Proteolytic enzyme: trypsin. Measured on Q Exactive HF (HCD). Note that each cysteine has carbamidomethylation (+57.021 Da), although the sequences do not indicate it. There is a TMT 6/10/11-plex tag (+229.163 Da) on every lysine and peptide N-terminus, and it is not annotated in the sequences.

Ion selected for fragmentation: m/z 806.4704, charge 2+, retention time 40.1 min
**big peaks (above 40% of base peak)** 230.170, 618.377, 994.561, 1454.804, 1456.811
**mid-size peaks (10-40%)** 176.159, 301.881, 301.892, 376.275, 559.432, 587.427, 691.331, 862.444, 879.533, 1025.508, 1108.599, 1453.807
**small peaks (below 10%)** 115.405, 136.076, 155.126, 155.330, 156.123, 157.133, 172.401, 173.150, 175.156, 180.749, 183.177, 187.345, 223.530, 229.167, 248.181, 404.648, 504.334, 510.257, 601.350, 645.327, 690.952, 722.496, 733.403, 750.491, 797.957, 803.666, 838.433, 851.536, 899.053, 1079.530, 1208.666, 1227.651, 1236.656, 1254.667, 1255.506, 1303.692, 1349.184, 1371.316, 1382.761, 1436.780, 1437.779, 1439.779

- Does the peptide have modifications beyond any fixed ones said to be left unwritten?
  No, there is none to report.

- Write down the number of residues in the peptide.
  A total of 7 residues.

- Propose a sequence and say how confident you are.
  KYEDNQK (confidence 99%)

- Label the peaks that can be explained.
  136.076 = immonium Y, 230.170 = whole tag, 376.275 = y1, 504.334 = y2, 559.432 = a1, 587.427 = b1, 601.350 = y3-NH3, 618.377 = y3, 722.496 = a2, 733.403 = y4, 750.491 = b2, 797.957 = p-NH3²⁺, 851.536 = a3, 862.444 = y5, 879.533 = b3, 994.561 = b4, 1025.508 = y6, 1108.599 = b5, 1208.666 = a6, 1236.656 = b6